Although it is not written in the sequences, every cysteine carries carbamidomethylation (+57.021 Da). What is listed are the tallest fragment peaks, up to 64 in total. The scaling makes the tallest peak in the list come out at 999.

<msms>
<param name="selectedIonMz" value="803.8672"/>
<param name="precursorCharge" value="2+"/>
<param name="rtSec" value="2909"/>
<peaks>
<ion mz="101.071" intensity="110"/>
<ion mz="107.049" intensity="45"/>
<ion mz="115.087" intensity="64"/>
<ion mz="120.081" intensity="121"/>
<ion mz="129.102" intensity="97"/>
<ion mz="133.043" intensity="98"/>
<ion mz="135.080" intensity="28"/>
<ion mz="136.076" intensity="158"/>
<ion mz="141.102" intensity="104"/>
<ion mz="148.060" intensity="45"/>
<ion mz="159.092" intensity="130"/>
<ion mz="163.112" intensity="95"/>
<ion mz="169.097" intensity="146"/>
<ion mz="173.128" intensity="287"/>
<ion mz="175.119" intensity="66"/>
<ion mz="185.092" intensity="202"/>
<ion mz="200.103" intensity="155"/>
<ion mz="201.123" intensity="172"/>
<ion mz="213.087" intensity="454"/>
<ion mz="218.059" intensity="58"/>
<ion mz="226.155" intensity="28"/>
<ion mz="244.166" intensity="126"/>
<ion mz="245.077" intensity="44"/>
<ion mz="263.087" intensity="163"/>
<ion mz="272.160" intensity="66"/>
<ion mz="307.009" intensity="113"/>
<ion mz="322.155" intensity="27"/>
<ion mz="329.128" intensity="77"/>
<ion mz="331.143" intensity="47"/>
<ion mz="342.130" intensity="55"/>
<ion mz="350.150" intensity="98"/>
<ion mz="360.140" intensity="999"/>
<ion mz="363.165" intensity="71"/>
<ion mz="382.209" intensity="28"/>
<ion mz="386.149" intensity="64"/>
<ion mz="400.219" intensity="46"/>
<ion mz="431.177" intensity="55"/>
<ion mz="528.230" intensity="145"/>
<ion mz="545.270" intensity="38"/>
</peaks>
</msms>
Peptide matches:
1. SIAQYWLGCPAPDE (99%)
Elemental formula: C72H103N17O23S; Calculated mass: 1605.7133 Da; Explained intensity: 87%; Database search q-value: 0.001; Species: Equus caballus
Identified fragments:
- imm. Q, 101.071
- imm. C(cam), 133.043
- imm. Y, 136.076
- internal PA-CO, 141.102
- y1, 148.060
- imm. W, 159.092
- internal PA, 169.097
- a2, 173.128
- internal PD-CO, 185.092
- internal AQ, 200.103
- b2, 201.123
- internal PD, 213.087
- internal GC, 218.059
- a3, 244.166
- y2-H2O, 245.077
- y2, 263.087
- b3, 272.160
- internal YW-CO, 322.155
- internal CPA, 329.128
- internal LGC, 331.143
- y3-H2O, 342.130
- internal YW, 350.150
- y3, 360.140
- internal AQY, 363.165
- b4-H2O, 382.209
- internal GCPA, 386.149
- b4, 400.219
- y4, 431.177
- y5, 528.230
- b5-H2O, 545.270

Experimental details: The sample derives from Equus caballus. The sample: material: synovial fluid; extract: native (no depletion). The digestion used trypsin. These spectra were measured on Q Exactive.